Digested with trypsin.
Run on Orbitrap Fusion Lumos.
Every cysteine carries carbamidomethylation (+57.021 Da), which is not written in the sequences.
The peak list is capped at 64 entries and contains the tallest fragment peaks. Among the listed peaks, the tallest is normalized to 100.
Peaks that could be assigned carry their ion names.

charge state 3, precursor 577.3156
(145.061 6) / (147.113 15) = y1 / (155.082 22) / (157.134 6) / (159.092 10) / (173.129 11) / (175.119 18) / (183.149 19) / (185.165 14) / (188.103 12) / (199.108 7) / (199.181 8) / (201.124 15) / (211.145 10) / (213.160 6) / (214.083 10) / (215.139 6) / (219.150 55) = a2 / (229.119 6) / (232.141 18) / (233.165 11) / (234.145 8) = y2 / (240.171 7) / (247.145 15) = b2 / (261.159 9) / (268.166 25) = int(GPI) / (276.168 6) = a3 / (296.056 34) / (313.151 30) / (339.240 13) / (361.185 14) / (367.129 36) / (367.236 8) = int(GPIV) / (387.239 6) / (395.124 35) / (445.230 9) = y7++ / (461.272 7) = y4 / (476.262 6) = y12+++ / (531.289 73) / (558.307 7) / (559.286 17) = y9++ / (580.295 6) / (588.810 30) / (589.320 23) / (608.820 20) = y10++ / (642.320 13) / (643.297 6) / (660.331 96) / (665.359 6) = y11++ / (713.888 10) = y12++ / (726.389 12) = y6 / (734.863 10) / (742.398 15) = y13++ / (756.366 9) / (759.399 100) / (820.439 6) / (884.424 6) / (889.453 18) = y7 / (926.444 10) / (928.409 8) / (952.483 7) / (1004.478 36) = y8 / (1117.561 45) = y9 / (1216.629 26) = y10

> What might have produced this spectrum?
1. VFGPIVIDYHQVQSK: 99%